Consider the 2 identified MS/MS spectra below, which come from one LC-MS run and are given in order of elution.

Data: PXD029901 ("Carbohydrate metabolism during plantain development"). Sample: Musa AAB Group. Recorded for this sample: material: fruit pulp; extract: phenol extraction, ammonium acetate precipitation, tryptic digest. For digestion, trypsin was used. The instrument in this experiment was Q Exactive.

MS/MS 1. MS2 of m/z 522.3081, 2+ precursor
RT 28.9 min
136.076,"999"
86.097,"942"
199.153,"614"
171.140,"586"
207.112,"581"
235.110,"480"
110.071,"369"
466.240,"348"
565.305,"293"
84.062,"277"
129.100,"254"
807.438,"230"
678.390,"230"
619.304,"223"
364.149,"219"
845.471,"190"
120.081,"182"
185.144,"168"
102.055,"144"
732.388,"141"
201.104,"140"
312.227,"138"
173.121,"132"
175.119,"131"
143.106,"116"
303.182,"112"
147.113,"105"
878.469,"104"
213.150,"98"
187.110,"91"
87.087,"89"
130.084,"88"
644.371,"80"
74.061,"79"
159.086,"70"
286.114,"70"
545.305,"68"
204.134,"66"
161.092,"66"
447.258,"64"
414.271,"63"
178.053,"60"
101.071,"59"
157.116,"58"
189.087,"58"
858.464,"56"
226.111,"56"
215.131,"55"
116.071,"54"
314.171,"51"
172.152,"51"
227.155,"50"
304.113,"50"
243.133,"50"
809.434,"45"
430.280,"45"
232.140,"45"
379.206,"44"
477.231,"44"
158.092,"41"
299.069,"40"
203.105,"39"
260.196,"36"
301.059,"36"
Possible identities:
* VVLIGDSGVGK (90%)
Neutral mass: 1042.602 Da; Order not shown by the fragments: G5-D6, S7-V9
Assignments: L/I immonium at 86.097, y(1)+ at 147.113, y(2)-NH3+ at 187.110, y(2)+ at 204.134, b(3)+ at 312.227, y(5)+ at 447.258, y(7)+ at 619.304, y(8)+ at 732.388, y(9)+ at 845.471
Another precursor seems to contribute: YAELVYAGR (2+), giving y(1)+ at 175.119, y(2)+ at 232.140, b(2)+ at 235.110, b(3)+ at 364.149, y(4)+ at 466.240, b(4)+ at 477.231, y(5)+ at 565.305, y(6)+ at 678.390, y(7)+ at 807.438, y(8)+ at 878.469

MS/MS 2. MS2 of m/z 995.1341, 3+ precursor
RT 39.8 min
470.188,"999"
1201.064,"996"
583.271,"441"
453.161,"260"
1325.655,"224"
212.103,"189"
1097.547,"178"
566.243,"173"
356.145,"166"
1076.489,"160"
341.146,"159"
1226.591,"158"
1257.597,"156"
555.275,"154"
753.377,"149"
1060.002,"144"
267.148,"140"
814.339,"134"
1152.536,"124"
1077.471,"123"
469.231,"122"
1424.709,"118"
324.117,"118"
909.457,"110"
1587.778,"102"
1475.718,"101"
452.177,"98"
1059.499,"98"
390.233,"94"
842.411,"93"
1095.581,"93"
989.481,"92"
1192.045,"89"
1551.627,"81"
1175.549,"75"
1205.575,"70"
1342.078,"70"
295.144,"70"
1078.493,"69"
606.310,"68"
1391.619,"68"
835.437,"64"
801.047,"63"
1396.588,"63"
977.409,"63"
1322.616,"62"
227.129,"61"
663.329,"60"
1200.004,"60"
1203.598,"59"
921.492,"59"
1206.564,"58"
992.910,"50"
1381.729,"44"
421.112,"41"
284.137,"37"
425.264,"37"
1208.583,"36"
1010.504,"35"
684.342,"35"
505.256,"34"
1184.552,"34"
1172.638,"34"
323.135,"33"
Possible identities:
* NPEEIPWGESGAEYVVESTGVFTDKDK (99%)
Neutral mass: 2982.380 Da; Order not shown by the fragments: N1-P2, G8-E13, G20-V21, K25-K27
Assignments: b(2)+ at 212.103, PW internal at 284.137, y(5)-NH3++ at 295.144, b(3)-H2O+ at 323.135, b(3)-NH3+ at 324.117, b(3)+ at 341.146, PEE internal at 356.145, y(3)+ at 390.233, b(4)-H2O+ at 452.177, b(4)-NH3+ at 453.161, PEEI internal at 469.231, b(4)+ at 470.188, y(4)+ at 505.256, a(5)+ at 555.275, b(5)-NH3+ at 566.243, b(5)+ at 583.271, y(5)+ at 606.310, y(12)++ at 663.329, y(6)+ at 753.377, y(8)+ at 909.457, y(9)+ at 1010.504, y(20)++ at 1059.499, y(20)++ iso1 at 1060.002, y(10)+ at 1097.547, y(21)++ at 1152.536, y(22)-H2O++ at 1192.045, y(22)++ at 1201.064, y(11)-H2O+ at 1208.583, y(11)+ at 1226.591, y(23)++ at 1257.597, y(12)+ at 1325.655, b(13)+ at 1396.588, y(13)+ at 1424.709, y(14)+ at 1587.778